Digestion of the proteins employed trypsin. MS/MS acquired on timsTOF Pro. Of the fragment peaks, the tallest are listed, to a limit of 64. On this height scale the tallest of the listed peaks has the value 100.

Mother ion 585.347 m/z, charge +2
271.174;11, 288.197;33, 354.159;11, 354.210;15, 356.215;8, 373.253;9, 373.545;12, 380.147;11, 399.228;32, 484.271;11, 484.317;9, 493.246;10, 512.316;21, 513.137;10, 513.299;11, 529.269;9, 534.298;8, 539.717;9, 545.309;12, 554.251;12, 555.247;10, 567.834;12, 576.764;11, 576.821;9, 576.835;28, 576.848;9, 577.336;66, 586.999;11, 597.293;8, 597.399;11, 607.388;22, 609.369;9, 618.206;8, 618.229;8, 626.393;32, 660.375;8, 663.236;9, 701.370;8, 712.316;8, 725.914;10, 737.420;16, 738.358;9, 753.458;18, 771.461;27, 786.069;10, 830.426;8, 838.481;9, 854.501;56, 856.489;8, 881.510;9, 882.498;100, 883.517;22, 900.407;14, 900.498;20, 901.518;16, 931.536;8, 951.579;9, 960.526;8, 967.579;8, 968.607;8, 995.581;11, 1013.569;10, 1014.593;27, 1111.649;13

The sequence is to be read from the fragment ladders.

Precursor m/z = 585.347, charge = 2+, neutral mass = 1168.679 Da.

The y ions, taken from the C-terminus, build up from water plus a proton (19.018):
y2 288.197: +269.179 = maybe L/I + R; order not shown
y4 545.309: +257.112 = maybe A + W, or E + Q; order not shown
y6 771.461: +226.152 = a gap consistent with L/I + L/I
y7 900.498: +129.037 = E
How far from the last y ion to MH+? 269.19 = maybe L/I + R; order not shown

b ladder, read from the N-terminal end, beginning with a proton (1.007):
b ion 399.228: +398.221 = an unread stretch
b ion 512.316: +113.088 = L/I
b ion 753.458: +241.142 = maybe L/I + Q; order not shown
b ion 882.498: +129.040 = E
b ion 995.581: +113.083 = L/I
Difference between MH+ less water and the last b ion: 156.10 = R

Joining the ladders at b 512.316 and y 545.309: 113.07 = L/I
Joining the ladders at b 753.458 and y 545.309: 128.07 = Q

These steps get as far as [269.19]ELLQELR, leaving the gaps open. L is written for L/I.

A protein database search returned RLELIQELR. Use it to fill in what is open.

RL weighs 269.185, for the gap of 269.19.
The peptide's calculated mass is 1168.693 Da.

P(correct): 99%
Peak annotations:
- y(2)-NH3, 271.174
- y(2), 288.197
- internal-LEL, 356.215
- b(3), 399.228
- internal-ELIQ, 484.271
- a(4), 484.317
- b(4), 512.316
- y(4), 545.309
- p-NH3^2+, 576.835
- b(5)-H2O, 607.388
- b(6), 753.458
- y(6), 771.461
- a(7), 854.501
- b(7), 882.498
- y(7), 900.498
- b(8), 995.581